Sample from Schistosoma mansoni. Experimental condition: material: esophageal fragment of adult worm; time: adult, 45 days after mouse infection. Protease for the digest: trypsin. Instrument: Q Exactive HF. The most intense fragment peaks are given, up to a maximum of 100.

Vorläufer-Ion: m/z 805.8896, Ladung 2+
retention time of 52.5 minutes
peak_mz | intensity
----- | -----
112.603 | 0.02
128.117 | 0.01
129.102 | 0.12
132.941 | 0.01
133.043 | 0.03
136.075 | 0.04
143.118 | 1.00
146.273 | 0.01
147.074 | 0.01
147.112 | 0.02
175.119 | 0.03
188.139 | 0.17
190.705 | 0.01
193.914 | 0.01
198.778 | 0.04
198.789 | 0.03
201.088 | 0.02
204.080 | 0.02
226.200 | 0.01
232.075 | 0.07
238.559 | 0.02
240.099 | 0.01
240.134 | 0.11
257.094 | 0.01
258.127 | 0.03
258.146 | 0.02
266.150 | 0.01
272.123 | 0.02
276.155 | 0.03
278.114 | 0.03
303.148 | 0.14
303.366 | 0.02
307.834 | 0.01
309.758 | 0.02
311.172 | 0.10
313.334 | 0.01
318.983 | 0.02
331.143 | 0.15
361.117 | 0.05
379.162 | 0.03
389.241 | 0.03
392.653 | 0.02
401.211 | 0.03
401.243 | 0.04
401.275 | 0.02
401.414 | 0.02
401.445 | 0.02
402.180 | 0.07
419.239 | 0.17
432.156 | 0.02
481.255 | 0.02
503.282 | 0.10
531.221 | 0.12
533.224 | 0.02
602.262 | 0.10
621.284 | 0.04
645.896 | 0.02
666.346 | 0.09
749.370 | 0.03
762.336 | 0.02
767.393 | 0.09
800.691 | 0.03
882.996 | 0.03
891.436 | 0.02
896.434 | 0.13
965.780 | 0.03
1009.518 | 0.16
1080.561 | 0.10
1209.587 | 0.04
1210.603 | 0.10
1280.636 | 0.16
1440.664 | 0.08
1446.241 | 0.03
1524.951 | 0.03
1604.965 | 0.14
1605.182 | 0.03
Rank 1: [Carbamidomethyl]-IC[Carbamidomethyl]AEALETYNIEK
Conf.: high, 90%
Not ruled out: n/a
Modified residues: carbamidomethylation on the N-terminus and carbamidomethylation on C2; Precursor error: -0.7 ppm; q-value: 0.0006
Peak annotations:
129.102	y1-H2O+
133.043	imm. C(cam)
136.075	imm. Y
143.118	a1+
147.112	y1+
201.088	internal AE
204.080	internal C[Carbamidomethyl]A-CO
232.075	internal C[Carbamidomethyl]A
258.146	y2-H2O+
272.123	internal AEA
276.155	y2+
278.114	internal YN
303.148	a2+
331.143	b2+
361.117	internal C[Carbamidomethyl]AE
379.162	internal TYN
389.241	y3+
402.180	b3+
432.156	internal C[Carbamidomethyl]AEA
503.282	y4+
531.221	b4+
602.262	b5+
666.346	y5+
767.393	y6+
896.434	y7+
1009.518	y8+
1080.561	y9+
1280.636	y11+
1440.664	y12+